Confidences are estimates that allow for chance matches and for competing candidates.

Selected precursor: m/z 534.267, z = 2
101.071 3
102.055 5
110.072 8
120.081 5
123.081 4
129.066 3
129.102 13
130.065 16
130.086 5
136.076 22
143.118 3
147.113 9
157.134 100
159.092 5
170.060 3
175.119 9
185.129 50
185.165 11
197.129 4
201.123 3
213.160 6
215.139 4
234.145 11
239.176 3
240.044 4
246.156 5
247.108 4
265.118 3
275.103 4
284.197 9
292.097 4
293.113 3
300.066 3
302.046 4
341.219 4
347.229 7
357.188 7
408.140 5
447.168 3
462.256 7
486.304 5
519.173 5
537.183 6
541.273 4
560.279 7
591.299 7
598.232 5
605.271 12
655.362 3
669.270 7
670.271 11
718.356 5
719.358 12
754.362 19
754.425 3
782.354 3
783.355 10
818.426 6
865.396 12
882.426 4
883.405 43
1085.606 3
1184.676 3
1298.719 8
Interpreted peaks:
102.055 → Imm-E
129.102 → y1-H2O
130.086 → y1-NH3
136.076 → Imm-Y
147.113 → y1
157.134 → a2
185.129 → b2
201.123 → internal IS
234.145 → y2
265.118 → internal EY-CO
275.103 → internal EY-H2O
293.113 → internal EY
347.229 → y3
408.140 → internal YED
462.256 → y4
537.183 → internal EYED
591.299 → y5
754.362 → y6
865.396 → y7-H2O
883.405 → y7
Sequence: AIEYEDISK - 99%
Formula: C47H74N10O18; Matched intensity: 57%; Backbone bonds with an ion: 7 of 8; Measured neutral mass: 1066.519 Da

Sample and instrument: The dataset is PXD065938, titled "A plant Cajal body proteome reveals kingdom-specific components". Source organism: Nicotiana benthamiana. Peptides were produced with trypsin as the protease. Processing: isotope clusters collapsed and converted to charge 1; other peaks left as measured.